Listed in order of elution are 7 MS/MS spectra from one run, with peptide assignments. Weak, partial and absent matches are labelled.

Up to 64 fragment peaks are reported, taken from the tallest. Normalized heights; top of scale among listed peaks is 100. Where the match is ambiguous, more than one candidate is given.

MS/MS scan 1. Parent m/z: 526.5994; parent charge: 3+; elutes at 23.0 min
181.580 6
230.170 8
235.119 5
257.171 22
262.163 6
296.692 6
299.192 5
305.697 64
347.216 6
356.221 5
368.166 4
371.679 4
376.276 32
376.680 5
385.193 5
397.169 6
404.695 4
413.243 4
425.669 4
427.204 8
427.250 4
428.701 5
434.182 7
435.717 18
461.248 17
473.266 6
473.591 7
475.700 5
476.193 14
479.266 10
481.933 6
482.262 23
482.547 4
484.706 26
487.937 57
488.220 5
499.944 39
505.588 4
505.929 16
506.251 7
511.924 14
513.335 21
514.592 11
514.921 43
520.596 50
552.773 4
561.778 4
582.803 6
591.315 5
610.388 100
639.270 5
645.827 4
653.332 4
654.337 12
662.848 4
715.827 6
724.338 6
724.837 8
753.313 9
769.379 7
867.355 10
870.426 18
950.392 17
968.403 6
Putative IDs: no peptide assigned
Observed mass: 1576.776 Da

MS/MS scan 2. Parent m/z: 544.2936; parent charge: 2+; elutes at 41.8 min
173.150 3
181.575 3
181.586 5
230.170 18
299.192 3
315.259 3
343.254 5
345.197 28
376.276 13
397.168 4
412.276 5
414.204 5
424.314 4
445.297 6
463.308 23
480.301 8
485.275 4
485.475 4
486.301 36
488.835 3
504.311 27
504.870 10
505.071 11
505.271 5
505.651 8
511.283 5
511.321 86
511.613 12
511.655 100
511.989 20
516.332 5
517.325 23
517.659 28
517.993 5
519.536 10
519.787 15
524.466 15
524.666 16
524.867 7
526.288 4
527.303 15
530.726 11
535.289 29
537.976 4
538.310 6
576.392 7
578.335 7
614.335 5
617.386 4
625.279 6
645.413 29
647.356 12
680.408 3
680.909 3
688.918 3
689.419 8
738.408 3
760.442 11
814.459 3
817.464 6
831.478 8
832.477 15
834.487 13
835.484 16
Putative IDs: no reliable match
Observed mass: 1086.573 Da

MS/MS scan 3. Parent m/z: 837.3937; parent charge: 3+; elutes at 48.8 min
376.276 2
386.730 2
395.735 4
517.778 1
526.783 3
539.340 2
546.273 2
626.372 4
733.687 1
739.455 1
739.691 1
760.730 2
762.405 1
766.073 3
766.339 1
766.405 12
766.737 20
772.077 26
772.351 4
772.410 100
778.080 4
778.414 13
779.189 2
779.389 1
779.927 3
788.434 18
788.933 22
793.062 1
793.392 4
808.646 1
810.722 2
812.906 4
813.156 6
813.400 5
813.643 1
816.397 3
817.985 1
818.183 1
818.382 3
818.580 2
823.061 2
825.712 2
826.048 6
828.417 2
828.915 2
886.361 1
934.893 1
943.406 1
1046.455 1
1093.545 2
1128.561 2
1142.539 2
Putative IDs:
1. [TMT6plex]-IDHNNDNNNNM[Oxidation]DDISYK[TMT6plex] - likely
Observed mass: 2509.159 Da
Peak identities:
376.276,y1
539.340,y2
626.372,y3
739.455,y4
886.361,b13(2+)

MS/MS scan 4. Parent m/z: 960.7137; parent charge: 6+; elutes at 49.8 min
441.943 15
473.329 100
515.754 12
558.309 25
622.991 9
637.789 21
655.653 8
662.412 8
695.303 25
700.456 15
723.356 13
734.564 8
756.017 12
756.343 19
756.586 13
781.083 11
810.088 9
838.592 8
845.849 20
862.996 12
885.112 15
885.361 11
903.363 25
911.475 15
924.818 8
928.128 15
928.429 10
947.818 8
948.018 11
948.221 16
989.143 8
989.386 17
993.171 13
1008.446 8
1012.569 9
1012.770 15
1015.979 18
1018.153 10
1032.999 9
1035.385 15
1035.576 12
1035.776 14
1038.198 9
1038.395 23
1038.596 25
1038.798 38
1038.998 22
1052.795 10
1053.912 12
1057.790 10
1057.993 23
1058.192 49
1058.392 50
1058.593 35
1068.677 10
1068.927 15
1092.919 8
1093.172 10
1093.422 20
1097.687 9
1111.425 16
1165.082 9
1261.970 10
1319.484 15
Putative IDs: not identified
Observed mass: 5758.239 Da

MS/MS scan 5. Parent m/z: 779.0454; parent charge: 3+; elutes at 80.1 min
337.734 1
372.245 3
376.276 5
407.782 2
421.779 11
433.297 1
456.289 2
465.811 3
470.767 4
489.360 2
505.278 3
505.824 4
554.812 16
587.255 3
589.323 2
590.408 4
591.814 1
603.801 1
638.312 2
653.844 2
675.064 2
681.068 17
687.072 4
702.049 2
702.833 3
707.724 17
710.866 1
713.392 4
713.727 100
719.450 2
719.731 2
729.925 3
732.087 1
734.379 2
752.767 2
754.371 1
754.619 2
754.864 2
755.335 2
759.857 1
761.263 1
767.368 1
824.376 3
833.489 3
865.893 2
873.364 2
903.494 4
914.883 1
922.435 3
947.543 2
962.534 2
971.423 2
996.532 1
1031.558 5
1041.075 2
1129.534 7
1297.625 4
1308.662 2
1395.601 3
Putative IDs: not identified
Observed mass: 2334.114 Da

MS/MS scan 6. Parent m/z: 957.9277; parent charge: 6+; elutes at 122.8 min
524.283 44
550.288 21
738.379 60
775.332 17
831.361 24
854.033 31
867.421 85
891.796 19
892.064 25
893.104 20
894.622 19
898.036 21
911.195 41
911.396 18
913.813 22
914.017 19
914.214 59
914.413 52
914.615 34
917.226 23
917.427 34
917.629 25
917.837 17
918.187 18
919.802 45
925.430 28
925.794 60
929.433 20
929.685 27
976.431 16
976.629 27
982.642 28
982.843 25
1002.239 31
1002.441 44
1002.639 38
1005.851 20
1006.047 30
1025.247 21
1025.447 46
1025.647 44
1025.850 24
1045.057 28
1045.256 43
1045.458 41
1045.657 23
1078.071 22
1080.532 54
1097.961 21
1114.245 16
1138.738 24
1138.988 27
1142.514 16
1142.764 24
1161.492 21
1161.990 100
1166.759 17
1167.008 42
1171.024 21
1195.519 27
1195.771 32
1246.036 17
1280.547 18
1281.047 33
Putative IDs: not identified
Observed mass: 5741.523 Da

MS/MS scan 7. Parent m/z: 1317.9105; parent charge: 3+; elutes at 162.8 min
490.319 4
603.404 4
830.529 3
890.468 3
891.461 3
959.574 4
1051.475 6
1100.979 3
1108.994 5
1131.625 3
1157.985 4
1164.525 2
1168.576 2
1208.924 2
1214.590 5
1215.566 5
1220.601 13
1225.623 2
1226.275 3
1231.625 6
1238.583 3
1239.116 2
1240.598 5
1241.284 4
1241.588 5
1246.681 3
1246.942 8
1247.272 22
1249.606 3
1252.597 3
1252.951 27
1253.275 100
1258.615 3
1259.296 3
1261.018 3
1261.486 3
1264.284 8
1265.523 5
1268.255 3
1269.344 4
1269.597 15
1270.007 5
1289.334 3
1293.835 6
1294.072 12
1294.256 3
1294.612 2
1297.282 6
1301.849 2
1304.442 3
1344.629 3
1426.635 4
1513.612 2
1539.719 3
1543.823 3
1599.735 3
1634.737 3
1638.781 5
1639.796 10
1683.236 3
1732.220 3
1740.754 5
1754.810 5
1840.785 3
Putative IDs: none found
Observed mass: 3950.710 Da

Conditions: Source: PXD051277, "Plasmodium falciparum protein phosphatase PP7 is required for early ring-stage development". The sample derives from Plasmodium falciparum 3D7. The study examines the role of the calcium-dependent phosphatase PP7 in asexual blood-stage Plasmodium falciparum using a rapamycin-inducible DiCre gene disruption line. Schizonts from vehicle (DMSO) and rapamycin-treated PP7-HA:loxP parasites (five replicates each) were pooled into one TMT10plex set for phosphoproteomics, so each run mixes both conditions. Recorded for this sample: strain: 3D7 DiCre PP7-HA:loxP; material: schizonts (saponin-lysed parasite pellet); medium: RPMI 1640 with Albumax II in human erythrocytes; extract: SMOAC phosphopeptide enrichment, basic reversed-phase fractionation; tmt channels: vehicle (DMSO) vs rapamycin-induced PP7 disruption, 5 each; fraction: fraction 4. The protease used was trypsin. MS2 spectra: CID, acquired on Orbitrap Eclipse.